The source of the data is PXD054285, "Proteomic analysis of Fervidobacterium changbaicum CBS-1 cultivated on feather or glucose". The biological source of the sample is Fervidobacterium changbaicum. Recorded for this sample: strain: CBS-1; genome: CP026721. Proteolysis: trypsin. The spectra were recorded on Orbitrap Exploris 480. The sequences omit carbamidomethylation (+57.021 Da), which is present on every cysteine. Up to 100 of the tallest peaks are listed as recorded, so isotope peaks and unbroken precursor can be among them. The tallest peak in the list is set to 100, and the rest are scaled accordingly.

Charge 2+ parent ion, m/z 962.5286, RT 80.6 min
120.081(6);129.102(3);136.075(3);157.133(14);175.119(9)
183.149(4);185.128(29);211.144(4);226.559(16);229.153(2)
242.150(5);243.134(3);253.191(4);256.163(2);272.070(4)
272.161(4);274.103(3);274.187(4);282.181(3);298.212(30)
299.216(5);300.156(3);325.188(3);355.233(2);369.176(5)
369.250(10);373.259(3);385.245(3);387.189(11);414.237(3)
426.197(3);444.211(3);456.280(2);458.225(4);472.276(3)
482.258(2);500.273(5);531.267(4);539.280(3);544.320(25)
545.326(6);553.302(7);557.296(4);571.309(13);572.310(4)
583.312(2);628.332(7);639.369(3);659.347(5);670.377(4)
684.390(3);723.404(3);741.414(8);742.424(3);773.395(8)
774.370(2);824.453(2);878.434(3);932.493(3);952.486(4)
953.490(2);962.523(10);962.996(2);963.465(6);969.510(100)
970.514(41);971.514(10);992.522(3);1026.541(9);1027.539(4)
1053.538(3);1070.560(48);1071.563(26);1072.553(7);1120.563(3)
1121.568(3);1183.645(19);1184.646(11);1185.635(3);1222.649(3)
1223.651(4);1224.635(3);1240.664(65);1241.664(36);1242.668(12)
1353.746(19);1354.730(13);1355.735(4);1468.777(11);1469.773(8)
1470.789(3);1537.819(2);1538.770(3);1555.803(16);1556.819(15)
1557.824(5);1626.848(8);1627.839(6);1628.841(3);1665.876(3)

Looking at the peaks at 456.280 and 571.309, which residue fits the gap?
Subtraction gives 115.029, which matches the residue mass of aspartate (D) (115.027).

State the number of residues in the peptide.
Residue count: 19.

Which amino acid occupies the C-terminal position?
Residue: arginine (R).

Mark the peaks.
157.133  a2
175.119  y1
185.128  b2
272.161  LAS internal
274.103  ASD internal
274.187  y2
298.212  b3
299.216  b3 isotope
369.250  b4
373.259  y3
385.245  ILAS internal
387.189  LASD internal
426.197  PVND internal
456.280  b5
544.320  y5
545.326  y5 isotope
553.302  b6-H2O
571.309  b6
572.310  b6 isotope
659.347  y6
684.390  b7
723.404  b8-H2O
741.414  b8
742.424  b8 isotope
773.395  y7
952.486  y9-NH3
953.490  y9-NH3 isotope
962.523  p++
969.510  y9
970.514  y9 isotope
971.514  y9 2nd isotope
1053.538  y10-NH3
1070.560  y10
1071.563  y10 isotope
1183.645  y11
1184.646  y11 isotope
1222.649  y12-H2O
1223.651  y12-H2O isotope
1240.664  y12
1241.664  y12 isotope
1242.668  y12 2nd isotope
1353.746  y13
1468.777  y14
1469.773  y14 isotope
1470.789  y14 2nd isotope
1538.770  y15-NH3
1555.803  y15
1556.819  y15 isotope
1557.824  y15 2nd isotope
1626.848  y16
1627.839  y16 isotope
1628.841  y16 2nd isotope

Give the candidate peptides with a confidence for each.
* AILASDLGLTPVNDGNVVR | 0.99

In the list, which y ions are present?
y1, y2, y3, y5, y6, y7, y9, y10, y11, y12, y13, y14, y15 and y16.